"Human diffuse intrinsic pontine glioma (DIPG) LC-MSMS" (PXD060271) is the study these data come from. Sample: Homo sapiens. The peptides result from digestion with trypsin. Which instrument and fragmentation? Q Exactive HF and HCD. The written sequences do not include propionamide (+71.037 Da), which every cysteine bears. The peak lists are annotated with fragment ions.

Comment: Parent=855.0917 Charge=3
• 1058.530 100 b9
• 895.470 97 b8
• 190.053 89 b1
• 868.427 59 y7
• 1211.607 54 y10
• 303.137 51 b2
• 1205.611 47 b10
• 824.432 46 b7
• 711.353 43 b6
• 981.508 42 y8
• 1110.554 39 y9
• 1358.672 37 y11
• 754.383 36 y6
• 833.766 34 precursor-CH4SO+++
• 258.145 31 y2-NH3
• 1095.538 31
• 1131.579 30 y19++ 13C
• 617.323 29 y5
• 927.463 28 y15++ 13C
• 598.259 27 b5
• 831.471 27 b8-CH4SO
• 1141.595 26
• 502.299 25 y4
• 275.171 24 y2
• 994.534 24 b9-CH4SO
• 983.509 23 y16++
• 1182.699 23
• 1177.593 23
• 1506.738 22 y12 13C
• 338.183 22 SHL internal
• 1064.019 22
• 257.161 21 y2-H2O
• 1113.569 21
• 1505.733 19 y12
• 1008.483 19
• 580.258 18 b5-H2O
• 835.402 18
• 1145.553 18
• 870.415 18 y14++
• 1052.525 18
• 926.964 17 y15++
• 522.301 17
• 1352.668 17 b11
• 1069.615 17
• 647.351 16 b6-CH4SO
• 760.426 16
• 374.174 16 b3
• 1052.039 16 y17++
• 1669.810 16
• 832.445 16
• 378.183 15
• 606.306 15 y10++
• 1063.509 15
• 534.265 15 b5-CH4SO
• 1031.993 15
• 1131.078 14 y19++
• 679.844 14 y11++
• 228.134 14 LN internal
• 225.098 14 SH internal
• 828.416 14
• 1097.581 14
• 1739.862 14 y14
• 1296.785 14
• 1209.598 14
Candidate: (+42.01)-M(+15.99)IASHLLAYFFTELNHDQVQK
Reliability: 0.99
Molecular formula: C117H175N29O34S
Monoisotopic mass: 2562.2577 Da
Share of listed intensity explained: 77%
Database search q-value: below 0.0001
Protein: Hexokinase-2 (HK2, P52789)
Location: 1-21